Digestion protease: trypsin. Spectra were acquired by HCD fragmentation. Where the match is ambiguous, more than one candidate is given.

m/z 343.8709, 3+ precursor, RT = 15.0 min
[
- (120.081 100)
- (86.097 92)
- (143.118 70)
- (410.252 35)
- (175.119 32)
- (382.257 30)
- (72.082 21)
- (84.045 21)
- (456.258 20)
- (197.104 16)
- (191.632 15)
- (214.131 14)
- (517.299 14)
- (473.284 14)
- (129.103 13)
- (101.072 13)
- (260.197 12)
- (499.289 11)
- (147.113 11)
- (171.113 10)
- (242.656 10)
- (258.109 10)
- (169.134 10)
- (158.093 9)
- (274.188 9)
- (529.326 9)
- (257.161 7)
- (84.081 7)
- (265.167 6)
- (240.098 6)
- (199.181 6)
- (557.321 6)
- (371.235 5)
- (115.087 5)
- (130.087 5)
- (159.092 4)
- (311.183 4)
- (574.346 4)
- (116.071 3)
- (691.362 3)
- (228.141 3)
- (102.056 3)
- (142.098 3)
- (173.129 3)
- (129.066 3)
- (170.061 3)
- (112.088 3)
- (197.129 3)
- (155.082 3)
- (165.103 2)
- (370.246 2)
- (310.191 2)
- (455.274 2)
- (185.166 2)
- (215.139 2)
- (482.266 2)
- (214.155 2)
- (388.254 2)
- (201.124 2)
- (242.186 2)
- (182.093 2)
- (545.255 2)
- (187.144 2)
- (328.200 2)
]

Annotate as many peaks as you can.
y1 +R	175.119
y2 +V	274.188
y4 +QA	473.284
b2 +GR	214.131
b3 +P	311.183
b4 +V	410.252
b5 +F	557.321
y1-NH3	158.093
y2-NH3	257.161
y3-NH3	328.200
y4-H2O	455.274
y4-NH3	456.258
b2-NH3	197.104
a4	382.257
a5	529.326
immonium V	72.082
immonium Q-NH3	84.045
immonium Q	101.072
immonium R-NH3	112.088
immonium F	120.081

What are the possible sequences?
GRPVFQAVR
Probability: 99%

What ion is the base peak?
m/z 120.081, ion immonium F, the immonium ion of phenylalanine.

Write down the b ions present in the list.
b2, b3, b4 and b5.

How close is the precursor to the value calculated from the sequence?
The deviation from the calculated m/z of 343.8699 is +2.8 ppm.